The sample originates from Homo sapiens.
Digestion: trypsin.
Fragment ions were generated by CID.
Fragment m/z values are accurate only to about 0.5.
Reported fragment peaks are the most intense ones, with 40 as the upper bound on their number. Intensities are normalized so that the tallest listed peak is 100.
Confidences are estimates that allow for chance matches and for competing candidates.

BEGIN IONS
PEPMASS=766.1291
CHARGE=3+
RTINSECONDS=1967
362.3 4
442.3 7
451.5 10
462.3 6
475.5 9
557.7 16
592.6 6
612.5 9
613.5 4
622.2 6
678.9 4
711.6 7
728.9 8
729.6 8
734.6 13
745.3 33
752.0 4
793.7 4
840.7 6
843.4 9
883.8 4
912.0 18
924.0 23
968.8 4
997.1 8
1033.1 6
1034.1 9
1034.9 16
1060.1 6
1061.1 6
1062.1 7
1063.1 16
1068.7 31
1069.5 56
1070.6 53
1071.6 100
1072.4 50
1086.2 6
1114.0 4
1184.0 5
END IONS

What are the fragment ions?
451.5: y1 +K(+304.21), 883.8: y2 +K(+304.21), 1114.0: y4 +TE, 557.7: y4++, 622.2: y5++ +E, 728.9: y7++ +TL, 793.7: y8++ +E, 843.4: y9++ +V, 912.0: y10++ +H, 362.3: b1 +(+304.21)-G, 475.5: b2 +I, 612.5: b3 +H, 711.6: b4 +V, 840.7: b5 +E, 1184.0: b8 +TLE, 592.6: b8++, 613.5: b3 13C

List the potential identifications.
1. (+304.21)-GIHVETLETEK(+304.21)K(+304.21), 0.99